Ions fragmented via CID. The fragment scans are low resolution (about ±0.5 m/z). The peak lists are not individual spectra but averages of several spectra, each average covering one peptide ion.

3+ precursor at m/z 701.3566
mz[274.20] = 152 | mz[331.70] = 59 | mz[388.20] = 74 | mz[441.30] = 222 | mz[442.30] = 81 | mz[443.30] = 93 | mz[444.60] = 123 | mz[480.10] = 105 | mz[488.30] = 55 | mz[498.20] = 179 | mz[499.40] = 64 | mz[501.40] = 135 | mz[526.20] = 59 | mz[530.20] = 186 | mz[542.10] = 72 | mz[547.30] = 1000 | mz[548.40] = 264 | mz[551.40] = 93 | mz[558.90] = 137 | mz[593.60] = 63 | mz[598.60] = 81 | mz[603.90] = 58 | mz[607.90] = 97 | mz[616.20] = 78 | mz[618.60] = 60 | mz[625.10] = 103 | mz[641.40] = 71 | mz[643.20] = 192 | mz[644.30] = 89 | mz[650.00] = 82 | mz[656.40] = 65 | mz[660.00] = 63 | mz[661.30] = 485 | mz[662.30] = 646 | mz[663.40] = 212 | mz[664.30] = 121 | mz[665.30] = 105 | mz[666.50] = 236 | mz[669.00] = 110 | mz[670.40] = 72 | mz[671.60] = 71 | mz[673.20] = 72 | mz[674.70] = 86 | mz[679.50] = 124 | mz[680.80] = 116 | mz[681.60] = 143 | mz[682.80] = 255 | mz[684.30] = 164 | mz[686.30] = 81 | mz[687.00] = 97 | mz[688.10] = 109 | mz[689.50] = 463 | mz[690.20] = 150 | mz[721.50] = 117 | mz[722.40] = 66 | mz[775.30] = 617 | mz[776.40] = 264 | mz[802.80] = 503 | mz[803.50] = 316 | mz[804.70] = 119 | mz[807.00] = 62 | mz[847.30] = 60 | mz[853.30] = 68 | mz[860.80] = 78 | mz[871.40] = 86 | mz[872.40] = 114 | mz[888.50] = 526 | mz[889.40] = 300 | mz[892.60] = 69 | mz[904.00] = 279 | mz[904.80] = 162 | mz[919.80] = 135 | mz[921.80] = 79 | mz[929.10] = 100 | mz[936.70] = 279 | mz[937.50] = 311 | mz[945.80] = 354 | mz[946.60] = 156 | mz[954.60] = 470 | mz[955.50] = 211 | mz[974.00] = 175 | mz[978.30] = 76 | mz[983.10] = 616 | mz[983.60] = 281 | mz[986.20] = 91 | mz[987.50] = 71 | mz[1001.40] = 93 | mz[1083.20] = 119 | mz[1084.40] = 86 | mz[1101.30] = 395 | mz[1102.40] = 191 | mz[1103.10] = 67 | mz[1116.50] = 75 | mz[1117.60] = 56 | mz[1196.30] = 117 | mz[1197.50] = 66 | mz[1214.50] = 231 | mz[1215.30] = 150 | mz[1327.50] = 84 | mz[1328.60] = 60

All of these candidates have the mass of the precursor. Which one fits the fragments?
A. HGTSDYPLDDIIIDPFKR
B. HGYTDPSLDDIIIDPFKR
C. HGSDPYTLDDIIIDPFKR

A (HGTSDYPLDDIIIDPFKR). Matched fragment ions of the b and y series: 30 for A, 25 for B and 26 for C.

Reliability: 0.99
Peak annotations: 547.30 -> y4, 274.20 -> y4(2+), 662.30 -> y5, 775.30 -> y6, 388.20 -> y6(2+), 888.50 -> y7, 501.40 -> y8(2+), 1116.50 -> y9, 558.90 -> y9(2+), 616.20 -> y10(2+), 721.50 -> y12(2+), 802.80 -> y13(2+), 904.00 -> y15(2+), 954.60 -> y16(2+), 983.10 -> y17(2+), 498.20 -> b5, 661.30 -> b6, 871.40 -> b8, 1101.30 -> b10, 551.40 -> b10(2+), 1214.50 -> b11, 1327.50 -> b12, 643.20 -> b6-18, 853.30 -> b8-18, 499.40 -> b5 13C, 548.40 -> y4 13C, 663.40 -> y5 13C, 776.40 -> y6 13C, 889.40 -> y7 13C, 1102.40 -> b10 13C, 1117.60 -> y9 13C, 1215.30 -> b11 13C, 1328.60 -> b12 13C